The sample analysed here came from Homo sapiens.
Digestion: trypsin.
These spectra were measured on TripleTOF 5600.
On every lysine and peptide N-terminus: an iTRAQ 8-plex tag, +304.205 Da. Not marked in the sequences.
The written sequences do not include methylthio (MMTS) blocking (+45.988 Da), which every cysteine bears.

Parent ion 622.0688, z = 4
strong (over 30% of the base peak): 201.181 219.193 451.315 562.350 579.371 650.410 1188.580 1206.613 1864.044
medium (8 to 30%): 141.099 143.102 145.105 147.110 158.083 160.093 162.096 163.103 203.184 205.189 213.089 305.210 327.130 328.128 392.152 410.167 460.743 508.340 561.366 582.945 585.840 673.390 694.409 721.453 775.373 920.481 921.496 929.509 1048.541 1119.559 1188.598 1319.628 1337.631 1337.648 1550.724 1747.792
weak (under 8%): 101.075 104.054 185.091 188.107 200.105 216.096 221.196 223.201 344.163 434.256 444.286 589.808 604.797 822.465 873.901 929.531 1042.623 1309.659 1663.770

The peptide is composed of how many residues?
Peptide length = 17 residues.

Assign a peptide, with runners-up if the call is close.
ERNTDQASMPDNTAAQK, 0.99

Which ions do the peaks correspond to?
imm M at 104.05 | internal PD-28 at 185.09 | internal QA at 200.11 | internal PD at 213.09 | internal PDN at 327.13 | b1 at 434.26 | y1 at 451.32 | b5(2+) at 460.74 | y2-18 at 561.37 | y2-17 at 562.35 | y2 at 579.37 | y3 at 650.41 | y4 at 721.45 | b11(2+) at 775.37 | b13-18(2+) at 873.90 | b5 at 920.48 | b6 at 1048.54 | b7 at 1119.56 | b8-18 at 1188.60 | b8 at 1206.61 | a9 at 1309.66 | b9-18 at 1319.63 | b9 at 1337.65 | b12 at 1663.77 | b13-17 at 1747.79

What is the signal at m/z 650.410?
m/z: 650.410 | Ion: y3 | Description: the last 3 residues (AQK), charge 1+